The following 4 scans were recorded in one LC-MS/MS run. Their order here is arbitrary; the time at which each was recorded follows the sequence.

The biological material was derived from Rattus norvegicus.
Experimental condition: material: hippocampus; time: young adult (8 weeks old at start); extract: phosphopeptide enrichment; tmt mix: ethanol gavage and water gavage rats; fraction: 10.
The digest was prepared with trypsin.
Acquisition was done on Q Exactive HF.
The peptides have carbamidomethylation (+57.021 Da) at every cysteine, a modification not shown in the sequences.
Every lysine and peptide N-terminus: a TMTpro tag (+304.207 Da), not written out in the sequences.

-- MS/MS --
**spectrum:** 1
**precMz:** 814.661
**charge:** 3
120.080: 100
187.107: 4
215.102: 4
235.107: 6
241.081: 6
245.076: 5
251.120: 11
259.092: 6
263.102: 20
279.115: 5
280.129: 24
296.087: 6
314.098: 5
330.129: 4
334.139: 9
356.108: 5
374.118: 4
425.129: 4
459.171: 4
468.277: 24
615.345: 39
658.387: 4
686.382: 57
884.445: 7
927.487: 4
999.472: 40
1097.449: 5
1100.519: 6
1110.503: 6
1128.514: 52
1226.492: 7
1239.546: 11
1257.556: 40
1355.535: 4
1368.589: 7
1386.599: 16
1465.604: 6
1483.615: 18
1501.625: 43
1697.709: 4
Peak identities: {"280.129": "y2 +FN", "468.277": "b1 +Y", "615.345": "b2 +F", "686.382": "b3 +A", "1097.449": "b6 +ES[Phospho]D", "1226.492": "b7 +E", "1355.535": "b8 +E", "263.102": "y2-NH3", "884.445": "b5-H3PO4", "999.472": "b6-H3PO4", "1128.514": "b7-H3PO4", "1257.556": "b8-H3PO4", "1386.599": "b9-H3PO4", "1501.625": "b10-H3PO4", "658.387": "a3", "187.107": "internal DV-CO", "215.102": "internal DV", "241.081": "internal EE-H2O", "245.076": "internal DE", "251.120": "internal MF-CO", "259.092": "internal EE", "279.115": "internal MF", "330.129": "internal DVD", "334.139": "internal DFA", "356.108": "internal DEE-H2O", "374.118": "internal DEE", "459.171": "internal EDVD", "120.080": "imm(F)"}
Call: YFAES[Phospho]DEEEDVDFAMFN (0.99)
Eluted at 118.3 min

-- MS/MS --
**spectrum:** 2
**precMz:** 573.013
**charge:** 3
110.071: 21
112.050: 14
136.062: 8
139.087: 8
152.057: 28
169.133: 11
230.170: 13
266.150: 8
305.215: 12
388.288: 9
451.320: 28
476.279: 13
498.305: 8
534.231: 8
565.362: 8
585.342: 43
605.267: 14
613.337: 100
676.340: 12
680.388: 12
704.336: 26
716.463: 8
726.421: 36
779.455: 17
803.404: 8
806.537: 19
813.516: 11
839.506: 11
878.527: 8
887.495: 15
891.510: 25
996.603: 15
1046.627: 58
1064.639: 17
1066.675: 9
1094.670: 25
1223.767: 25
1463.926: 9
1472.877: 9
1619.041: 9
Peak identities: {"451.320": "y1 +K", "565.362": "y2 +N", "680.388": "y3 +D", "779.455": "y4 +V", "878.527": "y5 +V", "476.279": "b2 +NG", "613.337": "b3 +H", "726.421": "b4 +I", "839.506": "b5 +I", "585.342": "a3", "110.071": "imm(H)", "305.215": "tag ion"}
Call: NGHIIVVDNK (0.99)
Eluted at 58.0 min

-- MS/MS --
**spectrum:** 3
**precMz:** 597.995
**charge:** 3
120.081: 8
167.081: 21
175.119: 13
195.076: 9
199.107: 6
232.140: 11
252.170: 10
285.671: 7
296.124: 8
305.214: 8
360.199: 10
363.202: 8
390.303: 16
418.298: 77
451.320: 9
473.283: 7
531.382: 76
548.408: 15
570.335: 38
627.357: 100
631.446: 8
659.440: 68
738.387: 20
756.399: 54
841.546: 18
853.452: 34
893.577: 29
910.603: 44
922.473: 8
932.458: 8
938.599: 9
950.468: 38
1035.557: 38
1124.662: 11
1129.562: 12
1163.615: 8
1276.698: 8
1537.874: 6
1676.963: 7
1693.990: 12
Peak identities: {"175.119": "y1 +R", "232.140": "y2 +G", "360.199": "y3 +Q", "473.283": "y4 +L", "570.335": "y5 +P", "285.671": "y5++", "627.357": "y6 +G", "756.399": "y7 +E", "853.452": "y8 +P", "418.298": "b1 +I", "531.382": "b2 +L", "659.440": "b3 +Q", "738.387": "y7-H2O", "922.473": "y9-H3PO4", "1035.557": "y10-H3PO4", "1163.615": "y11-H3PO4", "1276.698": "y12-H3PO4", "841.546": "b5-H3PO4", "938.599": "b6-H3PO4", "1124.662": "b8-H3PO4", "390.303": "a1", "631.446": "a3", "305.214": "tag ion"}
Call: ILQIS[Phospho]PEGPLQGR (0.99)
Eluted at 105.9 min

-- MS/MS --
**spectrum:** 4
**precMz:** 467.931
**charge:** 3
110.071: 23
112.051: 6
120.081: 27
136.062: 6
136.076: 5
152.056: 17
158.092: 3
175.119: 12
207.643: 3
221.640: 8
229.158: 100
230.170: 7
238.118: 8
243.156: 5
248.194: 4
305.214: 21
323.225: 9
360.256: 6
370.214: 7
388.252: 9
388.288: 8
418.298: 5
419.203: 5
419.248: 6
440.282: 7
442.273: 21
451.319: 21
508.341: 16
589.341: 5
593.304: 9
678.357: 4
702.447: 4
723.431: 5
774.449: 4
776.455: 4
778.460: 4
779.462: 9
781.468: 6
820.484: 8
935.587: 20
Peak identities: {"451.319": "y1 +K", "442.273": "b1 +H", "221.640": "b1++", "589.341": "b2 +F", "110.071": "imm(H)", "120.081": "imm(F)", "305.214": "tag ion"}
Call: HFSGSMK (0.85)
Eluted at 53.3 min